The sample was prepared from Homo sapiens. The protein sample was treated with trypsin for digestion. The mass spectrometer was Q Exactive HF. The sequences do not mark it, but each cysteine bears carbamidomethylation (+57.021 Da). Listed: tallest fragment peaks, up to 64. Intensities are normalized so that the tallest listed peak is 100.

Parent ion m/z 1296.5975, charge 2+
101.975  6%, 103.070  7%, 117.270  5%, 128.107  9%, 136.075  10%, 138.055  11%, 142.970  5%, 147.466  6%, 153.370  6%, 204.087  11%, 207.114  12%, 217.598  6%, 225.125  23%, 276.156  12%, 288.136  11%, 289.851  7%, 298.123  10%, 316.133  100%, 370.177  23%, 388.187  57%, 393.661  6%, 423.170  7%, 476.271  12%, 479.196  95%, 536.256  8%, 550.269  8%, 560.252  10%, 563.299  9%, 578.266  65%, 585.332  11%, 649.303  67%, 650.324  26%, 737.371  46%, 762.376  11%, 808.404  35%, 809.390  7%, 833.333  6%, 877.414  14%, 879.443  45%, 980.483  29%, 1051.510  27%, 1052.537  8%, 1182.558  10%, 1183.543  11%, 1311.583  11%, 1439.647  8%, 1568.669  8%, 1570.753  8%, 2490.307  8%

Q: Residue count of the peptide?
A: 23 residues long.

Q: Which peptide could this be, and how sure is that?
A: [+42.0106]-LCYVALDFEQEMATAASSSSLEK
Estimated probability: 90%

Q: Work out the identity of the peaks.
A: 128.107 a1, 136.075 Imm-Y, 276.156 y2, 288.136 a2, 298.123 b2-H2O, 316.133 b2, 423.170 internal CYV, 476.271 y4, 479.196 b3, 550.269 a4, 560.252 b4-H2O, 563.299 y5, 578.266 b4, 649.303 b5, 650.324 y6, 737.371 y7, 762.376 b6, 808.404 y8, 877.414 b7, 879.443 y9, 980.483 y10, 1051.510 y11, 1182.558 y12, 1439.647 y14

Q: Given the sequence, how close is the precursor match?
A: From the calculated m/z, 1296.5958, an error of +1.3 ppm follows.

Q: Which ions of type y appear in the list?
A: y2, y4, y5, y6, y7, y8, y9, y10, y11, y12 and y14.

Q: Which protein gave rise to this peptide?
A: Actin, cytoplasmic 2 (ACTG1, P63261), residues 216 to 238 (shared; other genes: 2).

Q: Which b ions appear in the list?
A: b2, b3, b4, b5, b6 and b7.